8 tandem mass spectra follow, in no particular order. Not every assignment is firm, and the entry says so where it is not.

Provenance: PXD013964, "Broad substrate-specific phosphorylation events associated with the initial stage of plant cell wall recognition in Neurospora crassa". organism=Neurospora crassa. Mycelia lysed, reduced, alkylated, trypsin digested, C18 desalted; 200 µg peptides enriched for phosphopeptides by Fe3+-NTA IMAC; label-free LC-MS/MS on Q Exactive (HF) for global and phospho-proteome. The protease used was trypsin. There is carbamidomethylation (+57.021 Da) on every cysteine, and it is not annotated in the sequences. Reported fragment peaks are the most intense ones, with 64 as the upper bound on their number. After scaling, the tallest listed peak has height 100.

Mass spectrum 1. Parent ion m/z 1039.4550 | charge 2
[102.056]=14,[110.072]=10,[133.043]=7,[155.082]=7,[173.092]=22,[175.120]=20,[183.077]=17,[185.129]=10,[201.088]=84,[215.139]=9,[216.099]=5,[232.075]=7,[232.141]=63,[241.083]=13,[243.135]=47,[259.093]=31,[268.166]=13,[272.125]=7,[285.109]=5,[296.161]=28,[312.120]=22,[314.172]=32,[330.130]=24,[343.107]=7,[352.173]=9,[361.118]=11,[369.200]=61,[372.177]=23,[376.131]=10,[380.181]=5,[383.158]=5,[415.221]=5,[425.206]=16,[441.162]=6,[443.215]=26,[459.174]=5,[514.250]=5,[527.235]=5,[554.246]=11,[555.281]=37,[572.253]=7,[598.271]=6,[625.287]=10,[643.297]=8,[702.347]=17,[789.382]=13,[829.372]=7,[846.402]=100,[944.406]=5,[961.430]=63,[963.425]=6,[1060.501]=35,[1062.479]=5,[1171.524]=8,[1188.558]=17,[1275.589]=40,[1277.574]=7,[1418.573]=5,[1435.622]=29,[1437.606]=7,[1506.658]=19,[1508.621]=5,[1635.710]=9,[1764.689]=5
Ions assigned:
* 846.402 = y7
* 201.088 = b2
* 961.430 = y8
* 232.141 = y2
* 369.200 = y3
* 243.135 = internal LE
* 1275.589 = y11
* 555.281 = y4
* 1060.501 = y9
* 314.172 = b3
* 259.093 = internal EE
* 1435.622 = y12
* 296.161 = b3-18
* 443.215 = b4
* 330.130 = internal EEA
* 372.177 = internal LEE
* 173.092 = a2
* 312.120 = internal EEA-18
* 175.120 = y1
* 1506.658 = y13
* 1188.558 = y10
* 702.347 = y5
* 183.077 = b2-18
* 425.206 = b4-18
* 102.056 = a1
* 241.083 = internal EE-18
* 789.382 = y6
* 554.246 = b5-18
* 361.118 = internal EAC
* 110.072 = H immonium
* 376.131 = internal CSQ
* 185.129 = internal AL
* 625.287 = b6-18
* 215.139 = internal LE-28
* 1635.710 = y14
* 352.173 = y3-17
* 643.297 = b6
* 1171.524 = y10-17
* 572.253 = b5
* 133.043 = C(cam) immonium
* 272.125 = internal VDG
* 232.075 = internal AC
* 829.372 = y7-17
* 343.107 = internal EAC-18
* 944.406 = y8-17
* 216.099 = internal SQ
* 415.221 = a4
Top candidate: EALEEACSQVDGSFWHGR (secure)

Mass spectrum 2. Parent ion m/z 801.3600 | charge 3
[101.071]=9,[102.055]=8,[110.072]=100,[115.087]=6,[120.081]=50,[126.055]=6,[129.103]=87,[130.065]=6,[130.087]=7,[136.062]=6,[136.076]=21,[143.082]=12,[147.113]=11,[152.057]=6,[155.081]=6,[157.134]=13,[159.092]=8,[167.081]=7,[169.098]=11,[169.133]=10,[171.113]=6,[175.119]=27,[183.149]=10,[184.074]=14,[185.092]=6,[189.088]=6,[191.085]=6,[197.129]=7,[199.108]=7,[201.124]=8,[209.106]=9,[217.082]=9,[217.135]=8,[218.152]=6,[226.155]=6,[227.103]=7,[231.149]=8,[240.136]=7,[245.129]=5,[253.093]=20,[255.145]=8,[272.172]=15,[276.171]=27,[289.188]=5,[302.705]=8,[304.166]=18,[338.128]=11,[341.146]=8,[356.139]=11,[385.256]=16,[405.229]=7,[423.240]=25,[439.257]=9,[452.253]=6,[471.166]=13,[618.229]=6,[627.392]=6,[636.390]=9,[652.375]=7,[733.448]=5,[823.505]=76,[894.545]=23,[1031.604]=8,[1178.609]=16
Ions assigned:
* 110.072 = H immonium
* 823.505 = y7
* 120.081 = F immonium
* 175.119 = y1
* 894.545 = y8
* 253.093 = internal HD
* 385.256 = y3
* 272.172 = y2
* 471.166 = b4
* 338.128 = b3-18
* 356.139 = b3
* 169.098 = internal AP
* 169.133 = internal PV-28
* 439.257 = y8-17^2+
* 101.071 = Q immonium
* 1031.604 = y9
* 255.145 = y2-17
* 102.055 = E immonium
* 199.108 = internal PT
* 197.129 = internal PV
* 171.113 = internal PT-28
* 191.085 = a2
* 618.229 = b5
Top candidate: SMHDFMS[Phospho]PTEQHAPVLEIPR (favoured) / SMHDFMSPT[Phospho]EQHAPVLEIPR (outside chance)

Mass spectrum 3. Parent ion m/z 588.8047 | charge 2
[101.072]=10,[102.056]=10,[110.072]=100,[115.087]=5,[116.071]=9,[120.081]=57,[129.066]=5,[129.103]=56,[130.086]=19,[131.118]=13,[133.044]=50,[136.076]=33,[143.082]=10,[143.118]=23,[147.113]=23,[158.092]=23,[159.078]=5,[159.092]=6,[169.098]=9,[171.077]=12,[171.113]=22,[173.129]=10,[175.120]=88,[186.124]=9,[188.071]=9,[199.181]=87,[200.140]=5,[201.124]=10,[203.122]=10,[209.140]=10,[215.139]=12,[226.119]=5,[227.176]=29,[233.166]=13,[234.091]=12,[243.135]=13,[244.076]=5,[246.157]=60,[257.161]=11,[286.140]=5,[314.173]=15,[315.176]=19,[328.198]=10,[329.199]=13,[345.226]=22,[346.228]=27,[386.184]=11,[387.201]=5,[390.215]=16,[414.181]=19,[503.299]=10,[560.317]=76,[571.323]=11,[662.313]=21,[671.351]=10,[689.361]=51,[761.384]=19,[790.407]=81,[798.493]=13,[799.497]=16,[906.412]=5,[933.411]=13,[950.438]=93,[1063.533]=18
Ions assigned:
* 950.438 = y8
* 175.120 = y1
* 199.181 = a2
* 790.407 = y7
* 560.317 = y5
* 689.361 = y6
* 133.044 = C(cam) immonium
* 227.176 = b2
* 158.092 = y1-17
* 143.118 = internal GL-28
* 171.113 = internal GL
* 1063.533 = y9
* 390.215 = y3
* 933.411 = y8-17
* 215.139 = internal LT
* 503.299 = y4
* 102.056 = E immonium
* 671.351 = y6-18
Top candidate: ILCTEGLTNR (secure)

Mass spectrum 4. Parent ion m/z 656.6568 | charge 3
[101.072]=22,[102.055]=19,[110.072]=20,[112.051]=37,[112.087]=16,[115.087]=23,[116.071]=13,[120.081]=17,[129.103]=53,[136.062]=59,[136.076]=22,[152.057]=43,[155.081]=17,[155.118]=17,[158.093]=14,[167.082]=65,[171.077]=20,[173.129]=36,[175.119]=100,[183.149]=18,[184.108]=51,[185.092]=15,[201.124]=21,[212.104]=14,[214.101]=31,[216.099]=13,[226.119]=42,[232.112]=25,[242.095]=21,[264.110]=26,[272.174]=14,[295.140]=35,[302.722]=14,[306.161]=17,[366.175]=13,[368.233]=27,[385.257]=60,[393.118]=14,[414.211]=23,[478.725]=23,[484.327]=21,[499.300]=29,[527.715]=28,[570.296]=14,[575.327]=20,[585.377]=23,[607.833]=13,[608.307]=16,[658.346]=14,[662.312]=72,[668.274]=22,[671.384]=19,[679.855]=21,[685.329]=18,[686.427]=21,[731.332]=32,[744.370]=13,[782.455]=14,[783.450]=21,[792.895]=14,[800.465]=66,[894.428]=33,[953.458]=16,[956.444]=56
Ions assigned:
* 175.119 = y1
* 800.465 = y7
* 385.257 = y3
* 368.233 = y3-17
* 585.377 = y5
* 414.211 = b4-98
* 101.072 = Q immonium
* 668.274 = b6
* 686.427 = y6
* 484.327 = y4
* 783.450 = y7-17
* 685.329 = b7-98
* 112.087 = R-17 immonium
* 158.093 = y1-17
* 782.455 = y7-18
* 570.296 = b6-98
Top candidate: RSS[Phospho]TGVDGQTVNTTVPIR (uncertain) / RS[Phospho]STGVDGQTVNTTVPIR (outside chance) / RSST[Phospho]GVDGQTVNTTVPIR (outside chance)

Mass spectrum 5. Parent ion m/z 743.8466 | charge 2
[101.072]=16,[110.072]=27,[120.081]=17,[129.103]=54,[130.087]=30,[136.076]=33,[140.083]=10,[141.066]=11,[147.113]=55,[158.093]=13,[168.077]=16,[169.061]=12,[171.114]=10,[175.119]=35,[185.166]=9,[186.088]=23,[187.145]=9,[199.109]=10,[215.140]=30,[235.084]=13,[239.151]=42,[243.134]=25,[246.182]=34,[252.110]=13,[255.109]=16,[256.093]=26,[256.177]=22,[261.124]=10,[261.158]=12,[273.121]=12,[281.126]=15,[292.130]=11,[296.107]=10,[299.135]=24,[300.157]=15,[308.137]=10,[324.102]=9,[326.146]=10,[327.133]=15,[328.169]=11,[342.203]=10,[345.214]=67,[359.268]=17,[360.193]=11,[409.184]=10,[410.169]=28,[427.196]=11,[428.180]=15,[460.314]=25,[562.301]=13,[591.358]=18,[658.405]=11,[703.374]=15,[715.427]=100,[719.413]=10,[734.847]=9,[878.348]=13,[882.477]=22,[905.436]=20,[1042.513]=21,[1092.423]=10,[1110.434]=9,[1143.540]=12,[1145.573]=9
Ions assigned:
* 147.113 = y1
* 129.103 = y1-18
* 246.182 = y2
* 136.076 = Y immonium
* 130.087 = y1-17
* 256.093 = b3-17
* 460.314 = y4
* 186.088 = b2
* 882.477 = y7
* 1042.513 = y8
* 591.358 = y5
* 359.268 = y3
* 101.072 = a1
* 255.109 = b3-18
* 168.077 = b2-18
* 428.180 = b5-17
* 327.133 = b4-17
* 878.348 = b8-18
* 158.093 = a2
* 273.121 = b3
* 169.061 = b2-17
* 427.196 = b5-18
* 326.146 = b4-18
* 719.413 = y6
* 734.847 = p-18^2+
* 1110.434 = b10-18
Top candidate: QGSATCYQMTLVK (probable)

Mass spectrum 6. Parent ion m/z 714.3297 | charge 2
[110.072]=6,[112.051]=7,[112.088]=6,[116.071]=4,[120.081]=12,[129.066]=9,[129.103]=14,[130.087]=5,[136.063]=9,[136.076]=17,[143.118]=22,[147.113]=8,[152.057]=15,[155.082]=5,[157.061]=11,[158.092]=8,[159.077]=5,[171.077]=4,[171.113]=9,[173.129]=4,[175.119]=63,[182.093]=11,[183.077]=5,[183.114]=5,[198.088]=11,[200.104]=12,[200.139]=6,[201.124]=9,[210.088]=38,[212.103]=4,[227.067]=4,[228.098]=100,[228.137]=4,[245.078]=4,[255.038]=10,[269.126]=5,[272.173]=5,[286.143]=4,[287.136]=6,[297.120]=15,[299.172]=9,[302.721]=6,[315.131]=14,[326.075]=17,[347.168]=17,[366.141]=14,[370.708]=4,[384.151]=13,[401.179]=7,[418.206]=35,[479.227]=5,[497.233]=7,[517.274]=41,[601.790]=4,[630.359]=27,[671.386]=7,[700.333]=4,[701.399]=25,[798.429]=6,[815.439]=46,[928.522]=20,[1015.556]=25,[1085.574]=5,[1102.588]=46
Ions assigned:
* 228.098 = b3-98
* 175.119 = y1
* 815.439 = y8
* 1102.588 = y11
* 517.274 = y5
* 418.206 = y4
* 630.359 = y6
* 701.399 = y7
* 1015.556 = y10
* 143.118 = internal VA-28
* 928.522 = y9
* 326.075 = b3
* 347.168 = y3
* 315.131 = b4-98
* 157.061 = b2-98
* 255.038 = b2
* 171.113 = internal VA
* 299.172 = internal LNA
* 129.066 = internal AG
* 201.124 = internal SL
* 158.092 = y1-17
* 401.179 = y4-17
* 200.139 = internal LN-28
* 112.088 = R-17 immonium
* 183.114 = internal SL-18
* 159.077 = internal AS
* 228.137 = internal LN
* 173.129 = internal SL-28
* 700.333 = b8-98
Top candidate: SS[Phospho]ASSLNAIVAGDR (favoured) / S[Phospho]SASSLNAIVAGDR (outside chance)

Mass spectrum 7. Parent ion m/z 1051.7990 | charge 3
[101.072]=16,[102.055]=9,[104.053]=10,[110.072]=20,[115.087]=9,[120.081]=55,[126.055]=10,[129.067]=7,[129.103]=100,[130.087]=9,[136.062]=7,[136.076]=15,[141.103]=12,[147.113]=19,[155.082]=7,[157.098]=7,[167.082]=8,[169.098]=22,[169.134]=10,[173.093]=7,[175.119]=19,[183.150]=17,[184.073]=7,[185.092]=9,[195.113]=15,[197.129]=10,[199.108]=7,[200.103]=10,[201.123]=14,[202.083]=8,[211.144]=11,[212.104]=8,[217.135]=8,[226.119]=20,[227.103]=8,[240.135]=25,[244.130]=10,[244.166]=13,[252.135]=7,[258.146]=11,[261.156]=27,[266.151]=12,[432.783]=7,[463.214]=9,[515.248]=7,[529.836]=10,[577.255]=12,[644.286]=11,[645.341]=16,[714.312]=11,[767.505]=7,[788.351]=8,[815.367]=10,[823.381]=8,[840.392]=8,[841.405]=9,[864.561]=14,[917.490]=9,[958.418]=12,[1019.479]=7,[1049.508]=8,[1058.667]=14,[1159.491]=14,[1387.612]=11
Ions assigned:
* 129.103 = y1-18
* 261.156 = y2
* 240.135 = b2-18
* 110.072 = H immonium
* 147.113 = y1
* 1159.491 = y10
* 577.255 = y5
* 958.418 = b10-98
* 714.312 = y6
* 1387.612 = y12
* 258.146 = b2
* 644.286 = b6
* 244.130 = y2-17
* 815.367 = y7
* 130.087 = y1-17
* 463.214 = y4
* 102.055 = E immonium
* 185.092 = b3-18^2+
* 841.405 = y15-18^2+
* 788.351 = b8
* 1049.508 = y19^2+
* 515.248 = b5
Top candidate: KEEGAEGSTS[Phospho]PATEALKDITNETHNSDNK (favoured) / KEEGAEGST[Phospho]SPATEALKDITNETHNSDNK (outside chance) / KEEGAEGS[Phospho]TSPATEALKDITNETHNSDNK (outside chance)

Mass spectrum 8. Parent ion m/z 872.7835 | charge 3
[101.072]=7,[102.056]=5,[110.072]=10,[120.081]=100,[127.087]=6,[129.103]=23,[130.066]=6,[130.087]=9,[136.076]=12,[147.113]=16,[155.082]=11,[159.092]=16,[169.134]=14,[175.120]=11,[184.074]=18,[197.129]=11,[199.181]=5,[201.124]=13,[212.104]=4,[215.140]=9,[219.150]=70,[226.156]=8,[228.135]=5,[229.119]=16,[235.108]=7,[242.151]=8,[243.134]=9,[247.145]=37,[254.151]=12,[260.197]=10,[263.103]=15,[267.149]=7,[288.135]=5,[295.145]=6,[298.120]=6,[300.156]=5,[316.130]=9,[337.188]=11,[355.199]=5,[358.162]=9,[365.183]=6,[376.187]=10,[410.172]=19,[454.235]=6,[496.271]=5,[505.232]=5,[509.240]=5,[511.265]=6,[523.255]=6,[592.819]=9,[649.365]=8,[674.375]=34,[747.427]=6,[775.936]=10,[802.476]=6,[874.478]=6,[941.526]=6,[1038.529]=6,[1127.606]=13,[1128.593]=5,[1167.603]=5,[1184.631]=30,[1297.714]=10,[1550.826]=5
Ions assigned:
* 120.081 = F immonium
* 219.150 = a2
* 247.145 = b2
* 674.375 = y6
* 1184.631 = y11
* 129.103 = y1-18
* 410.172 = internal FFD
* 159.092 = W immonium
* 147.113 = y1
* 229.119 = internal DL
* 263.103 = internal FD
* 169.134 = internal PV-28
* 201.124 = internal DL-28
* 1127.606 = y10
* 254.151 = internal GPV
* 197.129 = internal PV
* 155.082 = internal GP
* 260.197 = y2
* 1297.714 = y12
* 775.936 = y15^2+
* 376.187 = internal FDL
* 130.087 = y1-17
* 215.140 = internal LE-28
* 592.819 = y11^2+
* 358.162 = internal DLE
* 243.134 = internal LE
* 316.130 = internal EW
* 226.156 = internal KP
* 649.365 = y12^2+
* 235.108 = internal FD-28
* 267.149 = internal FF-28
* 295.145 = internal FF
* 802.476 = y7
* 298.120 = internal EW-18
* 747.427 = y14^2+
* 127.087 = internal GP-28
* 523.255 = internal FFDL
* 509.240 = b4
* 102.056 = E immonium
* 505.232 = internal FDLE
* 288.135 = internal EW-28
* 1167.603 = y11-17
* 212.104 = internal PN
Top candidate: VFFDLEWEGPVLGPNNKPTSEIK (secure)